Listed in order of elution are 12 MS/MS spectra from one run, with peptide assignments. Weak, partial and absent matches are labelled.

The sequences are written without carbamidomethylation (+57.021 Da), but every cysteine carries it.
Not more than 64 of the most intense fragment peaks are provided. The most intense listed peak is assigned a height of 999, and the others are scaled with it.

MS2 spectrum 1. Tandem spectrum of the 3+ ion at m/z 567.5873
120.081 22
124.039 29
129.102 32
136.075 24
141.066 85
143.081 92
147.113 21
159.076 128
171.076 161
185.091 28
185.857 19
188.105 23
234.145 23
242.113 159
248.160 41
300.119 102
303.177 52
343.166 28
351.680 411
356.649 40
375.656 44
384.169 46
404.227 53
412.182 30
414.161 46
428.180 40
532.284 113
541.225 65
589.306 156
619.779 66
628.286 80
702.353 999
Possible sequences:
1. GEP[+15.9949]GAP[+15.9949]GENGTP[+15.9949]GQTGAR, 35%
Observed mass: 1699.740 Da
Interpreted peaks:
143.081	internal P[+15.9949]G-CO
159.076	a2
171.076	internal P[+15.9949]G
185.091	internal AP[+15.9949]
242.113	internal P[+15.9949]GA
300.119	b3
303.177	y3
343.166	y7-NH3(2+)
351.680	y7(2+)
404.227	y4
412.182	internal P[+15.9949]GAP[+15.9949]G
414.161	internal P[+15.9949]GEN
428.180	b5
532.284	y5
541.225	b6
589.306	y6
628.286	y13-H2O(2+)
702.353	y7

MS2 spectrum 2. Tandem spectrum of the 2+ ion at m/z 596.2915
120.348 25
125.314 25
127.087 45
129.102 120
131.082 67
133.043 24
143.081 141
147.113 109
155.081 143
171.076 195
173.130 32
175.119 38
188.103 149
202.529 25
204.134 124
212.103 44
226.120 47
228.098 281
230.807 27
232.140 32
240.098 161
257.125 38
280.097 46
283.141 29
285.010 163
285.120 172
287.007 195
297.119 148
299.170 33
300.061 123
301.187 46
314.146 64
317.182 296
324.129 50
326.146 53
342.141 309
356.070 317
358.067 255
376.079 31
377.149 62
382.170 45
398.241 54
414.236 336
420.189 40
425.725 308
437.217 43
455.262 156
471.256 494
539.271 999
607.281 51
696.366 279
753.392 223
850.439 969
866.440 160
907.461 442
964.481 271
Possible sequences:
1. GGP[+15.9949]GGPGPQGPP[+15.9949]GK, 70%
Observed mass: 1190.568 Da
Interpreted peaks:
127.087	internal GP-CO
129.102	y1-H2O
143.081	internal GP[+15.9949]-CO
147.113	y1
155.081	internal GP
171.076	internal GP[+15.9949]
204.134	y2
212.103	internal GGP
226.120	internal PQ
228.098	b3
257.125	a4
283.141	internal GPQ
285.120	b4
299.170	y3-H2O
314.146	a5
317.182	y3
324.129	b5-H2O
342.141	b5
382.170	internal P[+15.9949]GGPG
414.236	y4
425.725	y9(2+)
437.217	internal PGPQG
471.256	y5
539.271	y12(2+)
696.366	y7
753.392	y8
850.439	y9
907.461	y10
964.481	y11

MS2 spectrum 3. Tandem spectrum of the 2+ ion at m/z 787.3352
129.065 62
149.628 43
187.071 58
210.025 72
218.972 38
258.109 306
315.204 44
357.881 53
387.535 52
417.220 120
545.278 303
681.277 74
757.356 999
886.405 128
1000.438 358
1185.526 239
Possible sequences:
1. AGEMGQNEPDQGGQR, 99%
Share of listed intensity explained: 87% | Observed mass: 1572.656 Da
Interpreted peaks:
129.065	b2
187.071	internal GE
258.109	b3
417.220	y4
545.278	y5
757.356	y7
886.405	y8
1000.438	y9
1185.526	y11

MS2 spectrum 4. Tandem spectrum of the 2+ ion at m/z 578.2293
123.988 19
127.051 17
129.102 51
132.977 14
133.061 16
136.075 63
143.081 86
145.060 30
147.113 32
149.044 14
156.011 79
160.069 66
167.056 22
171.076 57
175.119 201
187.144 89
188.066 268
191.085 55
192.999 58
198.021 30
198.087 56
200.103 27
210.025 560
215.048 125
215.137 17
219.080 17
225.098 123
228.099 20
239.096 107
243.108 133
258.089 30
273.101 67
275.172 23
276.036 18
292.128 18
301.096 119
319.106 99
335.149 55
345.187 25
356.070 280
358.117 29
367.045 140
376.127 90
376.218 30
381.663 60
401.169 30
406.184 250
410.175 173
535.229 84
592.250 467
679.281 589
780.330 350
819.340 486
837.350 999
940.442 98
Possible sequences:
1. [+43.0058]-GSMGTSGEACR, 75%
Observed mass: 1154.444 Da
Interpreted peaks:
127.051	internal SG-H2O
145.060	internal SG
160.069	a2
175.119	y1
188.066	b2
191.085	internal SM-CO
219.080	internal SM
301.096	b3-H2O
319.106	b3
335.149	y2
358.117	b4-H2O
376.127	b4
381.663	y7-H2O(2+)
406.184	y3
410.175	y8-H2O(2+)
535.229	y4
592.250	y5
679.281	y6
780.330	y7
819.340	y8-H2O
837.350	y8

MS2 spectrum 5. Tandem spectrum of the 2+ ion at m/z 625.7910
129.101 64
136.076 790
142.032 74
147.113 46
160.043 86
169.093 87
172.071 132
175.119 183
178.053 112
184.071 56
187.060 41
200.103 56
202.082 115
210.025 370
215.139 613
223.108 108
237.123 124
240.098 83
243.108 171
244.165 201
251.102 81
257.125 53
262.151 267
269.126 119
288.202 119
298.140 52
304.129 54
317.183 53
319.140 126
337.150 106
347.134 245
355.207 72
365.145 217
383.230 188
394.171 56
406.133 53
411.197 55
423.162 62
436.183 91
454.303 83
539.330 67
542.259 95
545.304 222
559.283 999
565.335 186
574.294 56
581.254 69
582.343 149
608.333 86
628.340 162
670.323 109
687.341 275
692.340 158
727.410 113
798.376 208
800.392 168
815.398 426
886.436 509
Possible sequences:
1. [+43.0058]-ASYAQQPAESR, 85%
Share of listed intensity explained: 51% | Observed mass: 1249.567 Da
Interpreted peaks:
136.076	imm. Y
175.119	y1
184.071	b2-H2O
200.103	internal AQ
202.082	b2
223.108	internal SY-CO
251.102	internal SY
257.125	internal QQ
262.151	y2
298.140	internal PAE
337.150	a3
347.134	b3-H2O
365.145	b3
436.183	b4
542.259	y5-NH3
559.283	y5
687.341	y6
798.376	y7-NH3
815.398	y7
886.436	y8

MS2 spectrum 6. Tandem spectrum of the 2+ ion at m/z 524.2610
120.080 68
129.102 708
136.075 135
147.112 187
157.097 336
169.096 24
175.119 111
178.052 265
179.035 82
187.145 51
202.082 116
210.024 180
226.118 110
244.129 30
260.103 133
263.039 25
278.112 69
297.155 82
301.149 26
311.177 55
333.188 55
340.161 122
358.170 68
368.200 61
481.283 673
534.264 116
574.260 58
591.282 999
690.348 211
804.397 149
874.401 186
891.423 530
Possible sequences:
1. [+43.0058]-ISNVGSNSAR, 90%
Share of listed intensity explained: 65% | Observed mass: 1046.507 Da
Interpreted peaks:
129.102	a1
157.097	b1
175.119	y1
202.082	internal SN
226.118	b2-H2O
244.129	b2
301.149	internal SNV
333.188	y3
340.161	b3-H2O
358.170	b3
534.264	y5
574.260	y6-NH3
591.282	y6
690.348	y7
804.397	y8
874.401	y9-NH3
891.423	y9

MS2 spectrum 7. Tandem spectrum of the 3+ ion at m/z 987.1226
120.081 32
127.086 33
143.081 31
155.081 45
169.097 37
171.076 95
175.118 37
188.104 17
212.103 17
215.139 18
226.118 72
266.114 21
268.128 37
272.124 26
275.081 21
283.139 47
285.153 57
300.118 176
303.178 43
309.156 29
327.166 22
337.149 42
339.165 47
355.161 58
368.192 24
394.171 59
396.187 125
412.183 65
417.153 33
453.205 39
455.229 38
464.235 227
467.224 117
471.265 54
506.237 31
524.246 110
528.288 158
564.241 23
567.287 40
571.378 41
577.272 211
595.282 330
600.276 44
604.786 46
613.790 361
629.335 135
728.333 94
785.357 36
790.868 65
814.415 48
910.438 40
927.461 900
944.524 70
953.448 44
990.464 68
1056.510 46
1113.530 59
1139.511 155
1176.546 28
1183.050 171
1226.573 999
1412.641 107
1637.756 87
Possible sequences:
1. GPP[+15.9949]GAAGAP[+15.9949]GPQGFQGPAGEP[+15.9949]GEP[+15.9949]GQTGPAGAR, 65%
Observed mass: 2958.346 Da
Interpreted peaks:
120.081	imm. F
127.086	a2
143.081	internal AA
155.081	b2
169.097	internal PA
171.076	internal P[+15.9949]G
175.118	y1
226.118	internal PQ
268.128	b3
283.139	internal GPQ
300.118	internal GEP[+15.9949]
303.178	y3
327.166	internal TGPA
339.165	internal PP[+15.9949]GA
355.161	internal PAGE
368.192	a5
396.187	b5
453.205	internal P[+15.9949]GPQG
455.229	y10-H2O(2+)
464.235	y10(2+)
467.224	b6
471.265	y5
506.237	b7-H2O
524.246	b7
528.288	y6
567.287	a8
577.272	b8-H2O
595.282	b8
600.276	internal P[+15.9949]GPQGF
604.786	y13-H2O(2+)
613.790	y13(2+)
629.335	y7
790.868	y17(2+)
814.415	y9
910.438	y10-NH3
927.461	y10
990.464	b12
1056.510	y11
1113.530	y12
1176.546	b14-H2O
1183.050	y25(2+)
1226.573	y13
1412.641	y15
1637.756	y18

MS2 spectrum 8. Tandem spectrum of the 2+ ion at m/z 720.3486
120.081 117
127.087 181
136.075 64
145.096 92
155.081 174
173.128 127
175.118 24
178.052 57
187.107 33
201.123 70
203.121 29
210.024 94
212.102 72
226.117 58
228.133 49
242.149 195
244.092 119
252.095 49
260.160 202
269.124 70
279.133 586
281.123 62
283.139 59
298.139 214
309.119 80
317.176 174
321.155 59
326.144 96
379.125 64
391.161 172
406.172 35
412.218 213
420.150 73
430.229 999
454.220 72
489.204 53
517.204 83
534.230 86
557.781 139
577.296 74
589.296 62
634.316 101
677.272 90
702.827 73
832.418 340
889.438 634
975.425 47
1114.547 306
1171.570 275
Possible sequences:
1. GPNGPQGPTGFP[+15.9949]GP[+15.9949]K, 75%
Observed mass: 1438.683 Da
Interpreted peaks:
120.081	imm. F
127.087	a2
155.081	b2
212.102	internal PN
226.117	internal PQ
242.149	y2-H2O
252.095	b3-NH3
260.160	y2
269.124	b3
283.139	internal GPQ
309.119	b4-NH3
326.144	b4
406.172	b5-NH3
412.218	y4-H2O
430.229	y4
534.230	b6-NH3
557.781	y11(2+)
577.296	y5
634.316	y6
832.418	y8
889.438	y9
1114.547	y11
1171.570	y12

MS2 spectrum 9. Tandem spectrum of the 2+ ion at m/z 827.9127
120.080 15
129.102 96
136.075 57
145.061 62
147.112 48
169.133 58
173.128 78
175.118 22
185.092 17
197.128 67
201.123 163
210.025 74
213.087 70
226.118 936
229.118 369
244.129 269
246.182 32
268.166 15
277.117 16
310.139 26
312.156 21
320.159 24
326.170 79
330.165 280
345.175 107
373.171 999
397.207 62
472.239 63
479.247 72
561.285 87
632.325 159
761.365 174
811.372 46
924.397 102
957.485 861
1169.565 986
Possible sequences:
1. [+43.0058]-TVEIPDPVEAGEEVK, 90%
Share of listed intensity explained: 88% | Observed mass: 1653.811 Da
Interpreted peaks:
129.102	y1-H2O
145.061	b1
147.112	y1
169.133	internal PV-CO
185.092	internal PD-CO
197.128	internal PV
201.123	internal VE-CO
213.087	internal PD
226.118	b2-H2O
229.118	internal VE
244.129	b2
246.182	y2
310.139	internal PDP
312.156	internal DPV
326.170	internal IPD
345.175	a3
373.171	b3
397.207	internal PVEA
479.247	y9(2+)
561.285	y5
632.325	y6
761.365	y7
957.485	y9
1169.565	y11

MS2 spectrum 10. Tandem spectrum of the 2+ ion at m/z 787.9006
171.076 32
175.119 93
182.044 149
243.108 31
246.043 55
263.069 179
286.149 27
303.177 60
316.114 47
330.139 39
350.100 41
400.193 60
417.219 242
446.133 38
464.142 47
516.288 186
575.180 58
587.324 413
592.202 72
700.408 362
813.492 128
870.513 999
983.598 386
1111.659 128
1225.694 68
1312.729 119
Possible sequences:
1. N[+0.9840]M[+15.9949]SNQLGLLAVNQR, 99%
Share of listed intensity explained: 94% | Observed mass: 1573.787 Da
Interpreted peaks:
175.119	y1
243.108	internal NQ
246.043	b2-NH3
263.069	b2
286.149	y2-NH3
303.177	y2
330.139	internal SNQ
350.100	b3
400.193	y3-NH3
417.219	y3
446.133	b4-H2O
464.142	b4
516.288	y4
575.180	b5-NH3
587.324	y5
592.202	b5
700.408	y6
813.492	y7
870.513	y8
983.598	y9
1111.659	y10
1225.694	y11
1312.729	y12

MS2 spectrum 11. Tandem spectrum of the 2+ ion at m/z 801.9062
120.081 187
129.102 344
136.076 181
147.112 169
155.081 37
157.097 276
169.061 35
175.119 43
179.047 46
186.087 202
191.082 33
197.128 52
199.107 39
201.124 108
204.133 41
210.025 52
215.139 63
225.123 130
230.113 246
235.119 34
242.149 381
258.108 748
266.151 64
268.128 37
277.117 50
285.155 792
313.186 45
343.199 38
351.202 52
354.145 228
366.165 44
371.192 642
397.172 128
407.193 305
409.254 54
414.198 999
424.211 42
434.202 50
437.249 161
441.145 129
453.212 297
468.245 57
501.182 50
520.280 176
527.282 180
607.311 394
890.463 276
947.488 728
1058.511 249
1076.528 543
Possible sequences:
1. [+43.0058]-LQEIEGPSVSIMEK, 90%
Share of listed intensity explained: 72% | Observed mass: 1601.798 Da
Interpreted peaks:
129.102	a1
147.112	y1
155.081	internal GP
157.097	b1
201.124	internal SI
230.113	internal QE-CO
258.108	internal QE
268.128	b2-NH3
285.155	b2
371.192	internal QEI
397.172	b3-NH3
407.193	y3
414.198	b3
520.280	y4
527.282	b4
607.311	y5
890.463	y8
947.488	y9
1058.511	y10-H2O
1076.528	y10

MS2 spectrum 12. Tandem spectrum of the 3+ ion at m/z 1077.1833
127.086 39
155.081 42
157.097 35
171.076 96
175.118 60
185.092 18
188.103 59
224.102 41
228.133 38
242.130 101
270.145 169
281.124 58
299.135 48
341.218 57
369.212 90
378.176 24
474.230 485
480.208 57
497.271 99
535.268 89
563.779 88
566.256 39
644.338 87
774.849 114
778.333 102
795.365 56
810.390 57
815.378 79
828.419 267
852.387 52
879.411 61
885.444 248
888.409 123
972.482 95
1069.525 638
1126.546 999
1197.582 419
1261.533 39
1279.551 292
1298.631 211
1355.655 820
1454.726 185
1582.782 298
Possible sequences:
1. GPSGPP[+15.9949]GP[+15.9949]DGNKGEP[+15.9949]GVVGAVGTAGPSGPSGLP[+15.9949]GER, 70%
Observed mass: 3228.528 Da
Interpreted peaks:
127.086	a2
155.081	b2
157.097	internal GV
171.076	internal P[+15.9949]G
175.118	y1
185.092	internal PS
224.102	b3-H2O
228.133	internal VGA
270.145	internal P[+15.9949]GV
281.124	b4-H2O
299.135	b4
369.212	internal P[+15.9949]GVV
378.176	b5-H2O
474.230	y4
497.271	internal P[+15.9949]GVVGA
535.268	y11(2+)
563.779	y12(2+)
566.256	b7
644.338	y6
774.849	b17(2+)
815.378	b18-H2O(2+)
828.419	y8
879.411	b20-H2O(2+)
885.444	y9
888.409	b20(2+)
972.482	y10
1069.525	y11
1126.546	y12
1197.582	y13
1261.533	b14-H2O
1279.551	b14
1298.631	y14
1355.655	y15
1454.726	y16
1582.782	y18

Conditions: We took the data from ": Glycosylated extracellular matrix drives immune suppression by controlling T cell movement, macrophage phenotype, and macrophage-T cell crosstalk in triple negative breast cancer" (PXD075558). Sample organism: Homo sapiens. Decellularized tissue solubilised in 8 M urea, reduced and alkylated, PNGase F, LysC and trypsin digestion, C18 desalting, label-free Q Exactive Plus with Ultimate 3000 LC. Digested with trypsin.